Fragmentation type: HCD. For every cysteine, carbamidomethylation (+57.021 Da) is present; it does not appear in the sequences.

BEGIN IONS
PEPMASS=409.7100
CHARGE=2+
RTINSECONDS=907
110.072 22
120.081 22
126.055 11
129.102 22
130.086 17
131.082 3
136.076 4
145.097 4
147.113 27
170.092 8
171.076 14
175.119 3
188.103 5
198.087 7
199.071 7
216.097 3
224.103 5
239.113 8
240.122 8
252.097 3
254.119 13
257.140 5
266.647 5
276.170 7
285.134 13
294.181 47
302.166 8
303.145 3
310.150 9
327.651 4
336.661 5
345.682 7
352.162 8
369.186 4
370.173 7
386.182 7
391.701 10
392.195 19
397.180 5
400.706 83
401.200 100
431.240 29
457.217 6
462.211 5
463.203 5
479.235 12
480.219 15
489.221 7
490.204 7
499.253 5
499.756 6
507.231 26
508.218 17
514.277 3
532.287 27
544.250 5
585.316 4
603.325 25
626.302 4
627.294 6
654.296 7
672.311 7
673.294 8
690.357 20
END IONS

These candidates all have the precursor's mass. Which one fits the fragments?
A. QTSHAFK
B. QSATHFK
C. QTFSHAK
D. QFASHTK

B - QSATHFK. Matched b and y ions stand at 6 for A, 12 for B, 5 for C and 5 for D.

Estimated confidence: 0.99
Peaks accounted for: y(1) (147.113); y(2) (294.181); y(3) (431.240); y(4) (532.287); y(4) 2+ (266.647); y(5) (603.325); y(5) 2+ (302.166); y(6) (690.357); y(6) 2+ (345.682); b(2) (216.097); b(6) (672.311); b(6) 2+ (336.661); y(1)-H2O (129.102); y(1)-NH3 (130.086); y(2)-H2O (276.170); y(4)-H2O (514.277); y(5)-H2O (585.316); b(2)-H2O (198.087); b(2)-NH3 (199.071); b(4)-H2O (370.173); b(5)-H2O (507.231); b(5)-NH3 (508.218); b(5)-H2O 2+ (254.119); b(6)-H2O (654.296); b(6)-H2O 2+ (327.651); a(2) (188.103); precursor-H2O 2+ (400.706); precursor-NH3 2+ (401.200); internal TH (239.113); internal HF-CO (257.140); internal HF (285.134); internal ATH (310.150); internal THF (386.182); internal SATH (397.180); internal ATHF (457.217); imm. H (110.072); imm. F (120.081)